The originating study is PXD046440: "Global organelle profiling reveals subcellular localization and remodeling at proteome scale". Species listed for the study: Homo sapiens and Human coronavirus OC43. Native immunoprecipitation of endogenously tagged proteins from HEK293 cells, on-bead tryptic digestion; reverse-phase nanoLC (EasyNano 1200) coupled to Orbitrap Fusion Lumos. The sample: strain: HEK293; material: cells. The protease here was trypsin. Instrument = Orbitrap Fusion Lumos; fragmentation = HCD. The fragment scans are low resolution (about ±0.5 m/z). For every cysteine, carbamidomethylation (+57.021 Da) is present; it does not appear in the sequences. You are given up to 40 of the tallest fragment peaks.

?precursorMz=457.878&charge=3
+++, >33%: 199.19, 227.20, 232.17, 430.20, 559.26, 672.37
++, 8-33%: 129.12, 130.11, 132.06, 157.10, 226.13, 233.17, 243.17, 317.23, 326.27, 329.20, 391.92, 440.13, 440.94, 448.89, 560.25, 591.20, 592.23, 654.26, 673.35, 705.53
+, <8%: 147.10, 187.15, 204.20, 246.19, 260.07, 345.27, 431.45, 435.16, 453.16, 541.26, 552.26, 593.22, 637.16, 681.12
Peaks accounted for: y1 +K = 147.10, y2 +V = 246.19, y5 +ADC = 592.23, b4 = 453.16, b4 2+ = 227.20, b5 +V = 552.26, b6 +E = 681.12, y1-H2O = 129.12, b4-H2O = 435.16, y5 M+1 = 593.22
Interpretation: EHDAVEVADCVK (highly likely, 95%)
Modified residues: only the fixed ones
Elemental formula: C56H90N16O22S
Monoisotopic mass: 1370.6136 Da
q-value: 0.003
Protein: Centriolar coiled-coil protein of 110 kDa (CCP110, O43303)
Protein's organism: Homo sapiens
Measured neutral mass: 1370.612 Da